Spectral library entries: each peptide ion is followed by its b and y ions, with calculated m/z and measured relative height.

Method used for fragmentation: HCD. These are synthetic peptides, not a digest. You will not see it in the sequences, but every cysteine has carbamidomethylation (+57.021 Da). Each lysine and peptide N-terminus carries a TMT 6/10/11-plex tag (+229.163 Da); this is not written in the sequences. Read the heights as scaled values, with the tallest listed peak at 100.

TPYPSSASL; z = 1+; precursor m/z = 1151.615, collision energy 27
1020.520:17 "b8"
933.488:25 "b7"
862.451:17 "b6"
821.404:100 "y8"
775.419:13 "b5"
724.351:6 "y7"
688.387:2 "b4"
591.334:95 "b3"
561.288:73 "y6"
428.271:1 "b2"
377.203:1 "y4"
331.218:59 "b1"

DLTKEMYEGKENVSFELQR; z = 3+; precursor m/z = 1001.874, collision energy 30
1535.838:14 "y11"
1468.776:25 "b8"
1415.251:61 "b18(2+)"
1351.222:11 "b17(2+)"
1330.212:21 "y18(2+)"
1294.680:36 "b16(2+)"
1273.670:11 "y17(2+)"
1230.158:11 "b15(2+)"
1223.146:7 "y16(2+)"
1156.624:25 "b14(2+)"
1121.559:14 "y9"
1113.108:25 "b13(2+)"
1063.574:32 "b12(2+)"
1045.629:21 "b5"
1044.517:18 "y15(2+)"
1006.552:46 "b11(2+)"
992.516:64 "y8"
979.996:43 "y14(2+)"
942.031:25 "b10(2+)"
916.587:11 "b4"
914.476:32 "y13(2+)"
878.473:11 "y7"
832.944:14 "y12(2+)"
779.405:36 "y6"
768.423:93 "y11(2+)"
763.402:11 "b9(2+)"
739.912:11 "y10(2+)"
734.892:36 "b8(2+)"
692.373:14 "y5"
670.370:29 "b7(2+)"
588.839:21 "b6(2+)"
559.329:14 "b3"
545.304:14 "y4"
523.318:25 "b5(2+)"
458.281:29 "b2"
416.262:86 "y3"
345.197:71 "b1"
303.178:14 "y2"
175.119:100 "y1"

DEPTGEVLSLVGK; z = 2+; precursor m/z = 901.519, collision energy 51
1070.557:2 "b8"
957.473:7 "b7"
858.404:31 "b6"
732.482:2 "y5"
729.362:15 "b5"
672.340:9 "b4"
645.450:2 "y4"
571.292:8 "b3"
532.366:7 "y3"
474.240:49 "b2"
433.297:19 "y2"
376.276:10 "y1"
345.197:100 "b1"

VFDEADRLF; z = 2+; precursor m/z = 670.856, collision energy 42
1012.473:30 "y8"
906.441:57 "b6"
865.405:20 "y7"
791.414:24 "b5"
750.378:56 "y6"
720.377:66 "b4"
621.336:29 "y5"
591.334:100 "b3"
531.775:20 "b7(2+)"
476.307:15 "b2"
435.271:68 "y3"
329.239:54 "b1"
166.086:10 "y1"